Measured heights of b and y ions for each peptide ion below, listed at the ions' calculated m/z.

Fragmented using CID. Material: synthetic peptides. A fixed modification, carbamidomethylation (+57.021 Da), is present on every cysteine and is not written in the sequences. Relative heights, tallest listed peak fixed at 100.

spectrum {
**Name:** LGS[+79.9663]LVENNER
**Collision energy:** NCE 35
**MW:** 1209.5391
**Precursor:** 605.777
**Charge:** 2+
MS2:
175.119 | 1 [y1]
304.162 | 4 [y2]
338.111 | 5 [b3]
380.683 | 2 [y6++]
418.204 | 10 [y3]
437.225 | 1 [y7++]
451.195 | 2 [b4]
520.724 | 1 [y8++]
532.247 | 32 [y4]
549.235 | 9 [y9++]
550.264 | 12 [b5]
661.290 | 100 [y5]
679.306 | 3 [b6]
760.358 | 43 [y6]
793.349 | 2 [b7]
873.442 | 8 [y7]
1036.435 | 2 [b9]
1040.441 | 1 [y8]
1097.462 | 1 [y9]
}

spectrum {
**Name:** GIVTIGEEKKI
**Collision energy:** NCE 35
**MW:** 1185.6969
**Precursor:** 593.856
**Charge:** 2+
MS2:
171.113 | 3 [b2]
260.197 | 17 [y2]
270.181 | 10 [b3]
352.203 | 1 [y6++]
371.229 | 18 [b4]
388.292 | 25 [y3]
408.745 | 7 [y7++]
459.269 | 23 [y8++]
464.261 | 2 [b9++]
484.313 | 7 [b5]
508.803 | 55 [y9++]
517.334 | 12 [y4]
528.308 | 11 [b10++]
541.334 | 2 [b6]
565.345 | 2 [y10++]
646.377 | 9 [y5]
670.377 | 5 [b7]
703.398 | 100 [y6]
799.420 | 16 [b8]
816.483 | 37 [y7]
917.530 | 57 [y8]
927.515 | 17 [b9]
1016.599 | 19 [y9]
1055.609 | 7 [b10]
}

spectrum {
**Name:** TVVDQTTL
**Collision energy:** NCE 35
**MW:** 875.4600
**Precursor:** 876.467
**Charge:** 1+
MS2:
300.192 | 5 [b3]
334.197 | 3 [y3]
415.219 | 8 [b4]
462.256 | 15 [y4]
543.277 | 32 [b5]
577.283 | 31 [y5]
644.325 | 100 [b6]
676.351 | 50 [y6]
745.373 | 84 [b7]
}

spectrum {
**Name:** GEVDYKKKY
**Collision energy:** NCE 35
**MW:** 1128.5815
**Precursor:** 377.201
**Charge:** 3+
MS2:
187.071 | 17 [b2]
286.140 | 1 [b3]
365.218 | 58 [y5++]
401.167 | 3 [b4]
422.732 | 13 [y6++]
472.266 | 100 [y7++]
474.761 | 3 [b8++]
536.787 | 1 [y8++]
}

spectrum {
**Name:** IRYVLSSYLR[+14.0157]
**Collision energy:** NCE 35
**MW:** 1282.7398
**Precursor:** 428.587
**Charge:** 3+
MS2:
135.600 | 2 [b2++]
189.135 | 5 [y1]
233.145 | 10 [y3++]
266.666 | 8 [b4++]
276.661 | 28 [y4++]
302.219 | 57 [y2]
320.177 | 98 [y5++]
323.208 | 100 [b5++]
366.724 | 68 [b6++]
376.719 | 14 [y6++]
410.240 | 37 [b7++]
433.256 | 1 [b3]
465.282 | 59 [y3]
491.771 | 31 [b8++]
532.324 | 37 [b4]
548.313 | 4 [b9++]
552.314 | 62 [y4]
585.835 | 2 [y9++]
639.346 | 91 [y5]
645.408 | 54 [b5]
732.440 | 17 [b6]
752.430 | 4 [y6]
819.472 | 4 [b7]
}

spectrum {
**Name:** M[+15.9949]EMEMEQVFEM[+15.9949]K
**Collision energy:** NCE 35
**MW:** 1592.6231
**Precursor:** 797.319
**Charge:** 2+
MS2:
277.085 | 14 [b2]
294.148 | 11 [y2]
408.126 | 18 [b3]
423.191 | 31 [y3]
463.718 | 3 [y7++]
529.238 | 2 [y8++]
537.168 | 19 [b4]
570.259 | 100 [y4]
593.760 | 4 [y9++]
659.280 | 7 [y10++]
668.209 | 19 [b5]
669.328 | 60 [y5]
723.801 | 5 [y11++]
925.310 | 17 [b7]
926.429 | 40 [y7]
1024.378 | 57 [b8]
1057.469 | 45 [y8]
1171.447 | 32 [b9]
1186.512 | 46 [y9]
1300.489 | 14 [b10]
1317.552 | 31 [y10]
1446.595 | 4 [y11]
1447.525 | 11 [b11]
}

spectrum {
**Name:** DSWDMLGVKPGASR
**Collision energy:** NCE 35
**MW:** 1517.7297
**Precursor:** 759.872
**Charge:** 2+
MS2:
386.227 | 3 [y8++]
389.146 | 6 [b3]
390.210 | 4 [y4]
442.769 | 5 [y9++]
487.262 | 98 [y5]
504.173 | 15 [b4]
508.289 | 39 [y10++]
516.745 | 2 [b9++]
565.803 | 12 [y11++]
615.357 | 76 [y6]
629.300 | 1 [b12++]
635.213 | 15 [b5]
658.843 | 22 [y12++]
672.816 | 5 [b13++]
702.359 | 77 [y13++]
714.426 | 24 [y7]
748.297 | 12 [b6]
771.447 | 100 [y8]
805.319 | 16 [b7]
884.531 | 42 [y9]
904.387 | 23 [b8]
1015.572 | 15 [y10]
1032.482 | 3 [b9]
1129.535 | 2 [b10]
1130.599 | 11 [y11]
1257.593 | 3 [b12]
1344.625 | 2 [b13]
}

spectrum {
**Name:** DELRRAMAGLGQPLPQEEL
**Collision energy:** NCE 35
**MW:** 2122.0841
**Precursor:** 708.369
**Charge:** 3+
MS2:
472.243 | 1 [b8++]
557.295 | 3 [b10++]
585.806 | 2 [b11++]
615.298 | 27 [y5]
649.835 | 24 [b12++]
670.363 | 1 [b5]
754.904 | 100 [b14++]
803.430 | 2 [b15++]
825.435 | 14 [y7]
867.459 | 13 [b16++]
931.981 | 21 [b17++]
953.494 | 1 [y8]
996.502 | 22 [b18++]
1010.515 | 2 [y9]
}

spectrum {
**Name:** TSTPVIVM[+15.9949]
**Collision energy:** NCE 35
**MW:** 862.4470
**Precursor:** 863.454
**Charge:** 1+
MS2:
265.122 | 4 [y2]
378.206 | 15 [y3]
486.256 | 4 [b5]
574.327 | 100 [y5]
599.340 | 22 [b6]
675.375 | 19 [y6]
698.408 | 17 [b7]
}

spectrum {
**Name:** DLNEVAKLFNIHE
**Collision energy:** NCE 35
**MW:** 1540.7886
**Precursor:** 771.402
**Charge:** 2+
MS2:
229.118 | 2 [b2]
285.119 | 53 [y2]
343.161 | 18 [b3]
386.703 | 4 [y6++]
398.203 | 10 [y3]
442.248 | 9 [b8++]
450.751 | 1 [y7++]
472.204 | 31 [b4]
486.269 | 3 [y8++]
512.246 | 40 [y4]
515.782 | 5 [b9++]
535.803 | 8 [y9++]
571.272 | 22 [b5]
572.803 | 3 [b10++]
600.325 | 9 [y10++]
629.346 | 21 [b11++]
642.309 | 27 [b6]
657.346 | 54 [y11++]
659.315 | 53 [y5]
697.875 | 79 [b12++]
713.888 | 57 [y12++]
883.488 | 38 [b8]
900.494 | 63 [y7]
971.531 | 100 [y8]
1030.557 | 40 [b9]
1070.599 | 38 [y9]
1144.600 | 23 [b10]
1199.642 | 13 [y10]
1257.684 | 78 [b11]
1313.685 | 5 [y11]
}

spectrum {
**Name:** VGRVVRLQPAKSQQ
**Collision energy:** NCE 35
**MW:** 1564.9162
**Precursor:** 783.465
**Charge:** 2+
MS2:
275.135 | 2 [y2]
313.198 | 15 [b3]
362.167 | 7 [y3]
412.267 | 5 [b4]
454.793 | 7 [b8++]
490.262 | 25 [y4]
511.335 | 14 [b5]
528.301 | 2 [y9++]
538.838 | 8 [b10++]
561.299 | 7 [y5]
577.836 | 2 [y10++]
602.885 | 88 [b11++]
627.370 | 3 [y11++]
646.401 | 22 [b12++]
658.352 | 88 [y6]
667.436 | 14 [b6]
705.420 | 14 [y12++]
710.431 | 100 [b13++]
733.931 | 15 [y13++]
899.495 | 14 [y8]
908.579 | 37 [b8]
1005.632 | 3 [b9]
1055.596 | 12 [y9]
1076.669 | 17 [b10]
1154.664 | 15 [y10]
1204.764 | 2 [b11]
1253.732 | 29 [y11]
}

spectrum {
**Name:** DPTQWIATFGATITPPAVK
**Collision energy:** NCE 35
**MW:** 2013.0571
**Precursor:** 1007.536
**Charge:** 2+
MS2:
317.218 | 2 [y3]
414.271 | 8 [y4]
442.193 | 4 [b4]
449.274 | 2 [y9++]
477.785 | 2 [y10++]
511.324 | 100 [y5]
601.843 | 4 [y12++]
612.372 | 49 [y6]
628.273 | 11 [b5]
637.361 | 4 [y13++]
693.903 | 4 [y14++]
725.456 | 15 [y7]
741.357 | 32 [b6]
786.943 | 5 [y15++]
812.394 | 28 [b7]
826.503 | 38 [y8]
850.972 | 13 [y16++]
897.540 | 30 [y9]
901.496 | 17 [y17++]
913.441 | 27 [b8]
950.022 | 8 [y18++]
954.562 | 69 [y10]
1060.510 | 30 [b9]
1101.630 | 34 [y11]
1117.531 | 13 [b10]
1188.568 | 25 [b11]
1202.678 | 31 [y12]
1273.715 | 42 [y13]
1289.616 | 7 [b12]
1386.799 | 23 [y14]
1402.700 | 13 [b13]
1503.748 | 83 [b14]
1572.878 | 11 [y15]
1700.937 | 2 [y16]
1768.891 | 3 [b17]
1867.959 | 5 [b18]
}

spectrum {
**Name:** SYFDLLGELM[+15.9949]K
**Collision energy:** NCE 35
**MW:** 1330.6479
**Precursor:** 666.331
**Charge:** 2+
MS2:
251.103 | 7 [b2]
294.148 | 4 [y2]
398.171 | 4 [b3]
407.232 | 10 [y3]
513.198 | 7 [b4]
536.275 | 19 [y4]
541.284 | 16 [y9++]
593.296 | 100 [y5]
622.815 | 3 [y10++]
626.282 | 17 [b5]
706.380 | 33 [y6]
739.366 | 38 [b6]
796.388 | 8 [b7]
819.464 | 9 [y7]
925.430 | 7 [b8]
934.491 | 14 [y8]
1038.514 | 3 [b9]
1081.560 | 22 [y9]
1185.550 | 7 [b10]
}